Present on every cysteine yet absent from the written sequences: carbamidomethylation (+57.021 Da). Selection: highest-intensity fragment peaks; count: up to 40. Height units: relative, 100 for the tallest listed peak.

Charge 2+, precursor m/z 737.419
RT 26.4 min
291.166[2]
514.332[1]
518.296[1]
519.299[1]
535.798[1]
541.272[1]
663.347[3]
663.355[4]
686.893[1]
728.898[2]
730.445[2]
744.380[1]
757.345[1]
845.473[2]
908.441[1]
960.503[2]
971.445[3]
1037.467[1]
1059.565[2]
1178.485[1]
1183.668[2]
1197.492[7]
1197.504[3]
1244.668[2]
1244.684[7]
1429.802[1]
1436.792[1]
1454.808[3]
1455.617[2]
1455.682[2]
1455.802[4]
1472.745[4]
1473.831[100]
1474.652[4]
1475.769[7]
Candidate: TKGKVDDLVNISGK (strong, 90%)
Modified residues: none | Molecular formula: C63H112N18O22 | Intensity explained: 68% | Backbone bonds with an ion: 9 of 13 | Neutral mass: 1472.823 Da | Residues whose order the peaks leave open: G3-K4, L8-V9, S12-K14
Peaks accounted for: 291.166 -> y3, 518.296 -> y5, 730.445 -> y7, 845.473 -> y8, 960.503 -> y9, 1059.565 -> y10, 1244.684 -> y12, 686.893 -> y13++, 514.332 -> b5, 744.380 -> b7, 535.798 -> b10++, 1183.668 -> b11, 728.898 -> precursor-NH3++, 1473.831 -> precursor

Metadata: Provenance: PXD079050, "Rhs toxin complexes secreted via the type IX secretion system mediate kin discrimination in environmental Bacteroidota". The sample was obtained from Chryseobacterium nematophagum. Proteolysis was carried out with trypsin. Spectra were acquired on timsTOF HT.